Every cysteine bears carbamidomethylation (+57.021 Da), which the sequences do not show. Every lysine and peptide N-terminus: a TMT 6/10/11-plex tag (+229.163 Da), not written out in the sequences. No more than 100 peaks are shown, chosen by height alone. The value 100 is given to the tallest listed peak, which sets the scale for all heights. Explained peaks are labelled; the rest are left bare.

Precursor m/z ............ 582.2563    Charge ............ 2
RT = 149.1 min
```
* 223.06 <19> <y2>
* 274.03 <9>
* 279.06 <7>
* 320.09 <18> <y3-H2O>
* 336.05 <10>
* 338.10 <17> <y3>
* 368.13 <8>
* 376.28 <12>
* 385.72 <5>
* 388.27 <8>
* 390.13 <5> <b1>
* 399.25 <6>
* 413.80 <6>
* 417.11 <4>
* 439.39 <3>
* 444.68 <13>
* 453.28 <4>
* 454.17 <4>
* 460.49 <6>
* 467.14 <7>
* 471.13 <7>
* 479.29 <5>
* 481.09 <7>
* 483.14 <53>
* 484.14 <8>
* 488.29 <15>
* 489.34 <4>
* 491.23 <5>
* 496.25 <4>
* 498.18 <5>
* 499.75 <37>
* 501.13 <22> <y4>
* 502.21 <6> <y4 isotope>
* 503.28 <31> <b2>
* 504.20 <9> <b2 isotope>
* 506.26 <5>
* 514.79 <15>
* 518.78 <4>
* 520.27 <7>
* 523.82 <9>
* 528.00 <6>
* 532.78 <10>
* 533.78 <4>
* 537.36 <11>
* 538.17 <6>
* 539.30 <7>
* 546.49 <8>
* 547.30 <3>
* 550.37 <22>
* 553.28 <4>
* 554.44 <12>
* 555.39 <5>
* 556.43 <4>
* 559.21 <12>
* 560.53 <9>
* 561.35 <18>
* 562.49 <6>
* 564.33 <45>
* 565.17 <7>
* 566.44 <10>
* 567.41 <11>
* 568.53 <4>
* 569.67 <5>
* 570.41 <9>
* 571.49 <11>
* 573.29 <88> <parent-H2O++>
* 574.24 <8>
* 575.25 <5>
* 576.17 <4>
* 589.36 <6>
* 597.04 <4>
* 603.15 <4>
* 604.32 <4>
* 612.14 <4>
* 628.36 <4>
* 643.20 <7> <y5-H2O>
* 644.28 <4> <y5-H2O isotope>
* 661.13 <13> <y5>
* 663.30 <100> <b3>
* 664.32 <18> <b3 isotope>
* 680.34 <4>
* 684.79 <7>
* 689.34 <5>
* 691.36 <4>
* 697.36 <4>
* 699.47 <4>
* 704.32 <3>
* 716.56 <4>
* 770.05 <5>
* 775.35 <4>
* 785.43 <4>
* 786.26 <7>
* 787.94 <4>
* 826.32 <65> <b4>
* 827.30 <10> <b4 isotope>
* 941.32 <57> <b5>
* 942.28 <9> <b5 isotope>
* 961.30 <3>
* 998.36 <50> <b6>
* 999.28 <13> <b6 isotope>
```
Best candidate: CLCYDGF [0.99]
Modified residues: only the fixed ones
Formula: C48[13C]4H75N10[15N]O15S2
Calculated mass: 1162.4990 Da
Cleavages seen: 6 of 6
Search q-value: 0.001
Measured neutral mass: 1162.498 Da
Specificity: one end was not made by the enzyme
Order not fixed by the main ion series: none

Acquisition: The sample originates from Mus musculus. The protein sample was treated with trypsin for digestion. Which instrument and fragmentation? Orbitrap Fusion Lumos and CID. Fragment m/z values are accurate only to about 0.5.